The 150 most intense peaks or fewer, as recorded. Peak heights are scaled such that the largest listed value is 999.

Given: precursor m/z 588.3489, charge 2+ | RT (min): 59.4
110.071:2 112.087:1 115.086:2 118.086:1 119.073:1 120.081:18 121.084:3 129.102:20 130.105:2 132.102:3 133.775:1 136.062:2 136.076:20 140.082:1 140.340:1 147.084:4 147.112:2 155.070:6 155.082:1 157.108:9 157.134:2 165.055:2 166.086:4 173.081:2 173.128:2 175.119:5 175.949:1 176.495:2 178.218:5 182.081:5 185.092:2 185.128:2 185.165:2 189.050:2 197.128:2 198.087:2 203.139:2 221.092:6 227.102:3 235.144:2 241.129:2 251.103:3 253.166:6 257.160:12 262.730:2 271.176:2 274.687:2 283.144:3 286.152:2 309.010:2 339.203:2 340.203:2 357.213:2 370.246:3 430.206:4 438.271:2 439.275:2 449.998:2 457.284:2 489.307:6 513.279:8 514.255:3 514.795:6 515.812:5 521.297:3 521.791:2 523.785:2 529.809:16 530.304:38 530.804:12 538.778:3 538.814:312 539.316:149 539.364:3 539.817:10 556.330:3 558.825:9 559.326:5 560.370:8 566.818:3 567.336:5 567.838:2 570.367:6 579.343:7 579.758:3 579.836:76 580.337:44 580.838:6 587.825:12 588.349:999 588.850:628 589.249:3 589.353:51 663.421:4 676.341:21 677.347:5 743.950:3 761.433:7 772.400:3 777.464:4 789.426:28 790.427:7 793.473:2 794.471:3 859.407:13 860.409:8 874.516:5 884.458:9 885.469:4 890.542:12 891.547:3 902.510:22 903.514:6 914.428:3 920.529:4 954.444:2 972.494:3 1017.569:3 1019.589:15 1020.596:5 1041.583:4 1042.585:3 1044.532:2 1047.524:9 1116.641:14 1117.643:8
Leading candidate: REINYILRV
Confidence: almost certain
Modified residues: none | Theoretical neutral mass: 1174.6822 Da | Precursor error: +0.9 ppm | Bonds covered: 8 of 8 | Protein: E3 ubiquitin-protein ligase HUWE1 (HUWE1, Q7Z6Z7) | Location: 1865-1873 | Organism: Homo sapiens | Precursor neutral mass: 1174.683 Da
Ion assignments: 588.349: p++, 588.850: p++ 13C, 579.836: p-NH3++, 589.353: p++ 13C2, 580.337: p-NH3++ 13C, 789.426: b6, 902.510: b7, 676.341: b5, 136.076: Y immonium, 529.809: b8++, 1019.589: y8, 257.160: y2-NH3, 890.542: y7, 513.279: b4, 790.427: b6 13C, 761.433: a6, 579.343: p-H2O++, 903.514: b7 13C, 580.838: p-NH3++ 13C2, 677.347: b5 13C, 874.516: a7, 1020.596: y8 13C, 777.464: y6, 663.421: y5, 1041.583: b8-NH3, 370.246: y3-NH3, 891.547: y7 13C, 772.400: b6-NH3, 521.297: b8-NH3++, 1042.585: b8-NH3 13C, 286.152: b2, 112.087: R-NH3 immonium, 118.086: y1

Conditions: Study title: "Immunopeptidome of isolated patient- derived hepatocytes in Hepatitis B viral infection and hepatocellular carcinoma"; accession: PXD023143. Origin (species): Homo sapiens. Conditions of this sample: extract: HLA-I bound peptides (immunoprecipitation). The peptides went into the measurement without being digested by a protease. Spectra from Orbitrap Fusion Lumos, fragmentation method HCD.